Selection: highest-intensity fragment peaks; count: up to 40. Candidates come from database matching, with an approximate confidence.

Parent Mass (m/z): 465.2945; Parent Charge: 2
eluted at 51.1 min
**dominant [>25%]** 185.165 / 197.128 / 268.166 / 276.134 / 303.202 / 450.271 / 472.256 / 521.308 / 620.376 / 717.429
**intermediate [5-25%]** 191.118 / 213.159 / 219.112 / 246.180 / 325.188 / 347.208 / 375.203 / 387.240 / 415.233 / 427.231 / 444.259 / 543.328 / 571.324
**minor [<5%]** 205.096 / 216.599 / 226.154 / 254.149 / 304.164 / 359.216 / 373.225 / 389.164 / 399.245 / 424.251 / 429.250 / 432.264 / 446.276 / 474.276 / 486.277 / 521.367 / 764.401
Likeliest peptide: LVPVAFGVK (very strong)
PTMs: none
Monoisotopic mass: 928.5746 Da
Bonds covered: 6 of 8
Measured neutral mass: 928.574 Da
Order not fixed by the main ion series: L1-V2, V8-K9
Identified fragments: 246.180 y2, 303.202 y3, 450.271 y4, 521.308 y5, 620.376 y6, 717.429 y7, 359.216 y7++, 213.159 b2, 185.165 a2, 191.118 internal AF-CO, 197.128 internal VP, 205.096 internal FG, 219.112 internal AF, 268.166 internal PVA, 276.134 internal AFG, 304.164 internal FGV, 375.203 internal VAFG, 415.233 internal PVAF, 472.256 internal PVAFG, 571.324 internal PVAFGV

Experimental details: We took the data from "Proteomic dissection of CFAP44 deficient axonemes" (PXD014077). Material from Leishmania mexicana MHOM/GT/2001/U1103 was analysed. Experimental condition: strain: MHOM/GT/2001/U1103 Cas9 T7; material: flagellar skeletons (axonemes) of promastigotes; genotype: parental (Cas9 T7); extract: detergent- and salt-insoluble flagellar skeleton fraction. Digestion was done with trypsin. Measured on Q Exactive (HCD).